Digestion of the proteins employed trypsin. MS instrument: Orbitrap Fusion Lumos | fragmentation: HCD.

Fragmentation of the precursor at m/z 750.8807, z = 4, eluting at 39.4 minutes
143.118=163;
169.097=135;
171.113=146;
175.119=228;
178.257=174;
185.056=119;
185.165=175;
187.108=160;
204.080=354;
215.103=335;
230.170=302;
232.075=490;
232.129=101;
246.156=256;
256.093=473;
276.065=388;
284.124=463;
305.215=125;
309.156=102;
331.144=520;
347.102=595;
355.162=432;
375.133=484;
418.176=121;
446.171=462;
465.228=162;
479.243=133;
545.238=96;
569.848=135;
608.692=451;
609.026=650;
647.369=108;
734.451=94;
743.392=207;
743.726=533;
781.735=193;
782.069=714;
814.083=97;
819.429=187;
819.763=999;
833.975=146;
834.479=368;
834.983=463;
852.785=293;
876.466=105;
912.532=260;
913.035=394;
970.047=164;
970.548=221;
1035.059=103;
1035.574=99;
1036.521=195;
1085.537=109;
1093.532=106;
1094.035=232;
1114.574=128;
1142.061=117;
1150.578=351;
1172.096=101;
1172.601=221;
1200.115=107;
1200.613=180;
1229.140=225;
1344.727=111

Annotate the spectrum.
[(609.026, "y11+++ isotope"), (347.102, "internal DC[Carbamidomethyl]A"), (743.726, "y14+++ isotope"), (331.144, "internal C[Carbamidomethyl]AV"), (375.133, "b3"), (446.171, "b4"), (608.692, "y11+++"), (913.035, "y11++ isotope"), (215.103, "b2"), (912.532, "y11++"), (246.156, "y2"), (175.119, "y1"), (970.548, "y12++ isotope"), (1172.601, "y15++ isotope"), (743.392, "y14+++"), (781.735, "y15+++"), (819.429, "y16+++"), (970.047, "y12++"), (187.108, "a2"), (1114.574, "y14++"), (305.215, "cleaved tag"), (418.176, "a4"), (1172.096, "y15++"), (545.238, "b5"), (734.451, "y7++")]

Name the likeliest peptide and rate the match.
1. VDC[Carbamidomethyl]AVLDC[Carbamidomethyl]EDGVAENK[TMTpro]K[TMTpro]NEAR (firm, 99%)

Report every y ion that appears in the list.
y1, y2, y7, y11, y12, y14, y15 and y16.

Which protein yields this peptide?
Citramalyl-CoA lyase, mitochondrial (Clybl, Q8R4N0), residues 65 to 85.